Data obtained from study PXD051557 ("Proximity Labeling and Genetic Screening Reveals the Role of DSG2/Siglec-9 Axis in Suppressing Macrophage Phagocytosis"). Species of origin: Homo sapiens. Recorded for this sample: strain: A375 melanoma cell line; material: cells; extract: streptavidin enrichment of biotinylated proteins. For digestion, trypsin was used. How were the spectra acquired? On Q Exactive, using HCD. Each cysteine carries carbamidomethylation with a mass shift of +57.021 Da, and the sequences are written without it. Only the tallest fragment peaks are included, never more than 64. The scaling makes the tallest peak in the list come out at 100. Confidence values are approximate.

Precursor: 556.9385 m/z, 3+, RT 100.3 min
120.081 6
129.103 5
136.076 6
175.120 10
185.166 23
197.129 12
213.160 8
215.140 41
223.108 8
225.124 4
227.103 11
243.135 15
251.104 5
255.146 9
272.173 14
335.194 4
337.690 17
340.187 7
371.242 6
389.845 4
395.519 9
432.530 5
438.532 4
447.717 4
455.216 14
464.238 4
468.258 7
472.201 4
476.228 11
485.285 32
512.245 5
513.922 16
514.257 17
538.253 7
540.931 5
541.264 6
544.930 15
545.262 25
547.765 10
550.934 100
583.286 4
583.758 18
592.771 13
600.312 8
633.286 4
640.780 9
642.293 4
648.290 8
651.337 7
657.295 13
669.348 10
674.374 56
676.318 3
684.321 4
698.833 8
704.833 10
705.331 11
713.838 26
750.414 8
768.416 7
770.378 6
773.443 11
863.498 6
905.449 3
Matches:
1) ELLEQISAFDNVPR + a potassium ion in place of a proton (+37.956 Da) (site open), 90%
Source protein: Cell growth-regulating nucleolar protein (LYAR, Q9NX58)
Position in protein: 96-109
Precursor neutral mass: 1667.794 Da
Fragment assignments:
ion	m/z
p-H2O^3	550.93
a(2)	215.14
y(4)	485.29
y(12)^2	713.84
y(13)^3 13C	514.26
y(13)^3	513.92
b(2)	243.14
y(2)	272.17
y(11)^2	657.30
internal VP	197.13
y(12)-NH3^2	705.33
y(12)^3	476.23
y(12)-H2O^2	704.83
y(1)	175.12
y(2)-NH3	255.15
y(11)-H2O^2	648.29
y(5)	600.31
y(4)-NH3	468.26
y(3)	371.24
y(13)^2	770.38
imm F	120.08
b(2)-H2O	225.12
y(5)-NH3	583.29
y(8)	905.45